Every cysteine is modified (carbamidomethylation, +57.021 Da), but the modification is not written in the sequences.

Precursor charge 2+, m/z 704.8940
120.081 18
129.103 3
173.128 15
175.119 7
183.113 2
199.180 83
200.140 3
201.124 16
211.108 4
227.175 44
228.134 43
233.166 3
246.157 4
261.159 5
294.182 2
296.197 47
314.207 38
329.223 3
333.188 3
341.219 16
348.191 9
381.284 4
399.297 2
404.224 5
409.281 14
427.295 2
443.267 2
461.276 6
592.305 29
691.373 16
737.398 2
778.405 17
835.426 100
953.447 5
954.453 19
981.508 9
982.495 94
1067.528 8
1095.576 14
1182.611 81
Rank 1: LISLFGSVTSASAR
Probability correct: 0.99
Modifications: none; Backbone bonds with an ion: 11 of 13; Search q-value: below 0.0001; Source protein: Probable transcription termination protein NusA (nusA, A0A060HPV4); Location: 13-26; Organism: Nitrososphaera viennensis; Order not shown by the fragments: T9-S10
Identified fragments:
175.12  y1
246.16  y2
333.19  y3
404.22  y4
592.31  y6
691.37  y7
778.41  y8
835.43  y9
982.50  y10
1095.58  y11
1182.61  y12
227.18  b2
314.21  b3
427.30  b4
296.20  b3-H2O
409.28  b4-H2O
199.18  a2
399.30  a4
173.13  int IS-CO
183.11  int IS-H2O
201.12  int IS
233.17  int LF-CO
261.16  int LF
348.19  int SLF
461.28  int ISLF
120.08  immonium F

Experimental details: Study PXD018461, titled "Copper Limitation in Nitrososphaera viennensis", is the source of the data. Sample: Nitrososphaera viennensis EN76. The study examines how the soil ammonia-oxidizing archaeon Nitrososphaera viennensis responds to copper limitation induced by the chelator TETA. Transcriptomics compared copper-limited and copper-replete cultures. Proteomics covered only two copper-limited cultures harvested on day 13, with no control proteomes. Sample details: strain: EN76; material: cells; treatment: copper limitation (TETA chelator); time: 13 days; extract: TRIzol protein extract. Proteins were subjected to digestion with trypsin. Data were collected on Q Exactive Plus. Fragment peaks have been charge-reduced to 1+ wherever their charge could be determined.